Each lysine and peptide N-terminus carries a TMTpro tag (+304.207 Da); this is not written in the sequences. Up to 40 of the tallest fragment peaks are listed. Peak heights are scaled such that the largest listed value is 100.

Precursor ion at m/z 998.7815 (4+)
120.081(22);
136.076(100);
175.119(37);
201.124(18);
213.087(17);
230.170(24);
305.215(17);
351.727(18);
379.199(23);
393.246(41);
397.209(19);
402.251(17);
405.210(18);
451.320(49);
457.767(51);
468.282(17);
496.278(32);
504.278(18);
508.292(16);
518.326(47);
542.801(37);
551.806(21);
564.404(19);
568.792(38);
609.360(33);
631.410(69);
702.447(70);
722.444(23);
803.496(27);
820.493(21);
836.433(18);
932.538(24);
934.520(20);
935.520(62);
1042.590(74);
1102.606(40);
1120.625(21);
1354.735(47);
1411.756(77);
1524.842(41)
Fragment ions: 175.12 (y1), 405.21 (y3), 504.28 (y4), 1042.59 (y9), 1354.74 (y12), 1411.76 (y13), 1524.84 (y14), 518.33 (b2), 631.41 (b3), 702.45 (b4), 803.50 (b5), 932.54 (b6), 1120.63 (b8), 1102.61 (b8-H2O), 201.12 (int(VT)), 397.21 (int(PPTT)), 496.28 (int(PPTTV)), 609.36 (int(PPTTVI)), 136.08 (immonium Y), 305.22 (cleaved tag)
Ranked matches:
1) NVIATETSYVTGSTMPPTTVILGPSQPQSLIVTER, 0.90
Chemical formula: C169[13C]7H292N42[15N]2O58S; Theoretical neutral mass: 3991.1148 Da; Matched intensity: 60%; Bond coverage: 13 of 34; Protein match: Desmoglein-2 (DSG2, Q14126); Residues: 932-966; Measured neutral mass: 3991.097 Da; Order not fixed by the main ion series: N1-V2, T7-S8, Y9-I21, P24-Q26, P27-I31, T33-E34

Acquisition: This sample is of Homo sapiens origin. Conditions of this sample: strain: LNCaP; material: nuclear lysate. The sample was digested using trypsin. Fragment spectra were generated by HCD and measured on Orbitrap Exploris 480.